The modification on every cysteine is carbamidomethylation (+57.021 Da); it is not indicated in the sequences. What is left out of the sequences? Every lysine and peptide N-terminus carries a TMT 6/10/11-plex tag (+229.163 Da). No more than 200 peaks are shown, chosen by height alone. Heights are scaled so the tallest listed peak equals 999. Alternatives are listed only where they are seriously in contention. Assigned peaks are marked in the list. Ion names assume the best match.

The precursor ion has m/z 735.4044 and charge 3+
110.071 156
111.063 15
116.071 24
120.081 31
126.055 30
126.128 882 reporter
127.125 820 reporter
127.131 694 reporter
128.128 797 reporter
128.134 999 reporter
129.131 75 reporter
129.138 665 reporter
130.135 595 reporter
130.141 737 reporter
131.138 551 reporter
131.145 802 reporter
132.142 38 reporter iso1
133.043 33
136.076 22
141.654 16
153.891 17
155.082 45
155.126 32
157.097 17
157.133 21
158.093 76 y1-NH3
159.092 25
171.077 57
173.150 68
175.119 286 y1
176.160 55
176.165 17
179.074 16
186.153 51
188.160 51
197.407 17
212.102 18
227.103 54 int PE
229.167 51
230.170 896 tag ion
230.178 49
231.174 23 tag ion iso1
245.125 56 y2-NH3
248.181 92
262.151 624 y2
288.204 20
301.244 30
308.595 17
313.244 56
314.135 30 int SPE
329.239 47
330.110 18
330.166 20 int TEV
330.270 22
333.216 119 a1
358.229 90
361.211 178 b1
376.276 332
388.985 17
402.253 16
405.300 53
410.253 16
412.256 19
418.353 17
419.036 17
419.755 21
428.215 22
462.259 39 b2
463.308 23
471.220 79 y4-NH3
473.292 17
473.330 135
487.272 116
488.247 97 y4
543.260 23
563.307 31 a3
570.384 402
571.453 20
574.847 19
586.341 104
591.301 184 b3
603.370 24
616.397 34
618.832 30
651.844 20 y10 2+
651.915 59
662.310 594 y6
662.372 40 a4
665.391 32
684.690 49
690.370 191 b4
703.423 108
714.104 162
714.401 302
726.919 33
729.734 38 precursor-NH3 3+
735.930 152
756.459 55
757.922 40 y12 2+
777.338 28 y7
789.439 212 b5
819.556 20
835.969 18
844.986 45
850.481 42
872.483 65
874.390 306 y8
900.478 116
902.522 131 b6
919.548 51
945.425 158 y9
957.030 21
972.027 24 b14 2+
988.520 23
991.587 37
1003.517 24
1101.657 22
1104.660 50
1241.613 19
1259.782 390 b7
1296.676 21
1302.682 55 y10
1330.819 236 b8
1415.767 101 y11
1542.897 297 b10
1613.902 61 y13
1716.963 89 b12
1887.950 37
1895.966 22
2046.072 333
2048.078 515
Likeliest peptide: MTEVVLKAPDSSPESR
ID confidence: 99%
Mods: only the fixed ones; Share of listed intensity explained: 72%; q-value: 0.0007; Measured neutral mass: 2203.191 Da; Order taken from the database: P13-E14

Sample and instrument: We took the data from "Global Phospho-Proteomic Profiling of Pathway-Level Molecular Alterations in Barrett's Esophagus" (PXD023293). The analysed material came from Homo sapiens. Recorded for this sample: material: esophageal biopsy; multiplexed: Barrett's esophagus, paired adjacent normal and non-Barrett's control biopsies. Protein cleavage by trypsin. Tandem mass spectra were obtained on Q Exactive HF-X. Fragment m/z values are singly charged equivalents where a charge could be assigned, and as recorded otherwise.